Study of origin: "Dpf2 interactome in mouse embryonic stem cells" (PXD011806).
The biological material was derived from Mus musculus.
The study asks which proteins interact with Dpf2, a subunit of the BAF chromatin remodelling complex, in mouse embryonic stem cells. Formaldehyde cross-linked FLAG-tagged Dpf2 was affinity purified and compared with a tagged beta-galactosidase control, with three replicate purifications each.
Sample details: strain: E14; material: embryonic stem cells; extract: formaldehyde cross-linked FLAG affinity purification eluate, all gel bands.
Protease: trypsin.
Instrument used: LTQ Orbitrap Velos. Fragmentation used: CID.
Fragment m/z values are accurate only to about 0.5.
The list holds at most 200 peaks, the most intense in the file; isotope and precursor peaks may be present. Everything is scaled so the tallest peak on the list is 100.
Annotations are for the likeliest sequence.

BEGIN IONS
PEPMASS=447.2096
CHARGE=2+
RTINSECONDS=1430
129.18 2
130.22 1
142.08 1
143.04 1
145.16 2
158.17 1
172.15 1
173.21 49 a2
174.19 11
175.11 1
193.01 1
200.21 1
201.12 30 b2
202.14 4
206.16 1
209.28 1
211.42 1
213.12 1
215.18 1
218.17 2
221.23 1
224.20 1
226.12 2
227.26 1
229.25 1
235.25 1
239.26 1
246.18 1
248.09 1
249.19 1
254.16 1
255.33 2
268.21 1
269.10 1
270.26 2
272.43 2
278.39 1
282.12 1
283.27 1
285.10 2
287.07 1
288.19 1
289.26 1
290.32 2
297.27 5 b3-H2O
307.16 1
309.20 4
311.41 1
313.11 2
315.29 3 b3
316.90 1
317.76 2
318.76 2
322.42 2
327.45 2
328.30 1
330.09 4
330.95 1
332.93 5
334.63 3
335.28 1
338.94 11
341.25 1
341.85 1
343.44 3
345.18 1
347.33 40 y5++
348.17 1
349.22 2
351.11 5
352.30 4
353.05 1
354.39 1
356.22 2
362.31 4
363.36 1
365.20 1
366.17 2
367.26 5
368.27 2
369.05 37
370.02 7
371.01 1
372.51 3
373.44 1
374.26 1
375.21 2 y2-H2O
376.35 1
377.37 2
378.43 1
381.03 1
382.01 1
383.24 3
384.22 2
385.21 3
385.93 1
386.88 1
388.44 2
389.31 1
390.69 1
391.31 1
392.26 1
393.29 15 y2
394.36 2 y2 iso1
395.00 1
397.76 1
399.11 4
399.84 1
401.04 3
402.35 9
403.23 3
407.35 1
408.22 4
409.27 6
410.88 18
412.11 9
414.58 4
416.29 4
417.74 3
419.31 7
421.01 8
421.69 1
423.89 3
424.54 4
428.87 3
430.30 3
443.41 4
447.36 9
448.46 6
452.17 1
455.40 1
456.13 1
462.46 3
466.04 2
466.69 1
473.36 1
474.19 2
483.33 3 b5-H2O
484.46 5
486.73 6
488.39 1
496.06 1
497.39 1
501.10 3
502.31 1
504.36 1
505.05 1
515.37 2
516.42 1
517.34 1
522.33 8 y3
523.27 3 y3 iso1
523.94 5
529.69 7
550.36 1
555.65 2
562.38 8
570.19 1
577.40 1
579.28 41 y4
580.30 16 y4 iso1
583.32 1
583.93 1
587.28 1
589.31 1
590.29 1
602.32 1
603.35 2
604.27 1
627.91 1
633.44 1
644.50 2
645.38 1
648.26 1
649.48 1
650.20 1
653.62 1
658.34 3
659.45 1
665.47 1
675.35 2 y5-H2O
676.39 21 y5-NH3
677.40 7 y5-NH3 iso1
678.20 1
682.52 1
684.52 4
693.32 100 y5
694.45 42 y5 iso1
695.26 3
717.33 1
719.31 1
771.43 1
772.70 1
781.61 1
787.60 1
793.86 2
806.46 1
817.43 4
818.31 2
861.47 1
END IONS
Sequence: SLNGEW[Dioxidation]R [fairly confident]
Modified residues: dioxidation on W6
Calculated mass: 892.4039 Da
Precursor mass error: +0.8 ppm
Backbone bonds with an ion: 4 of 6
From protein: Beta-galactosidase (lacZ, P00722)
Protein positions: 54-60
Measured neutral mass: 892.405 Da